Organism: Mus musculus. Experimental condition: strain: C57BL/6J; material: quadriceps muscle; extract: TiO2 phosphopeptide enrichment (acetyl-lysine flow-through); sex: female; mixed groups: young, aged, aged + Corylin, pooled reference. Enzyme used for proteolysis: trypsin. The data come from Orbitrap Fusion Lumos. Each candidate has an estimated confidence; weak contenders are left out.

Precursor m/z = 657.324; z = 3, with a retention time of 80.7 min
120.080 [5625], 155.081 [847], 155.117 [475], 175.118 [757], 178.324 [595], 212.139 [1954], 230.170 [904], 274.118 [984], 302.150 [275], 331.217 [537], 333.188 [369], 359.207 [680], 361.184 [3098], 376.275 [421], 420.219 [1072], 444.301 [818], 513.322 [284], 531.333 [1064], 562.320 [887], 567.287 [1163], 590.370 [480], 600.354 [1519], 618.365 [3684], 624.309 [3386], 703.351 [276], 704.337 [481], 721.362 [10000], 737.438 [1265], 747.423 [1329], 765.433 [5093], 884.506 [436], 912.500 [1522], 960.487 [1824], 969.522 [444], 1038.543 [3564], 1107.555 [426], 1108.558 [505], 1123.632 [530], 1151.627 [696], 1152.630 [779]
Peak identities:
| m/z | ion |
|---|---|
| 175.12 | y1 +R |
| 333.19 | y3 +SA |
| 420.22 | y4 +S |
| 567.29 | y5 +F |
| 624.31 | y6 +G |
| 721.36 | y7 +P |
| 361.18 | y7^2 |
| 331.22 | b1 +(tmt)-T |
| 444.30 | b2 +L |
| 531.33 | b3 +S |
| 618.37 | b4 +S |
| 765.43 | b5 +F |
| 912.50 | b6 +F |
| 969.52 | b7 +G |
| 703.35 | y7-H2O |
| 704.34 | y7-NH3 |
| 960.49 | y10-H3PO4 |
| 1107.56 | y11-H3PO4 |
| 513.32 | b3-H2O |
| 600.35 | b4-H2O |
| 747.42 | b5-H2O |
| 1038.54 | b8-H3PO4 |
| 1151.63 | b9-H3PO4 |
| 590.37 | a4 |
| 737.44 | a5 |
| 884.51 | a6 |
| 155.08 | PG internal |
| 302.15 | PGF internal |
| 120.08 | immonium F |
| 230.17 | whole tag |
| 1108.56 | y11-H3PO4+i |
| 1152.63 | b9-H3PO4+i |
Leading candidate: (tmt)-TLSSFFGS(ph)LPGFSSAR (prob. 0.99)
PTMs: a TMT 6/10/11-plex tag on the N-terminus and phosphorylation on S8; Elemental formula: C84[13C]4H134N20[15N]O28P; Explained intensity: 89%; Neutral mass: 1968.950 Da; Order taken from the database: S8-L9, S14-A15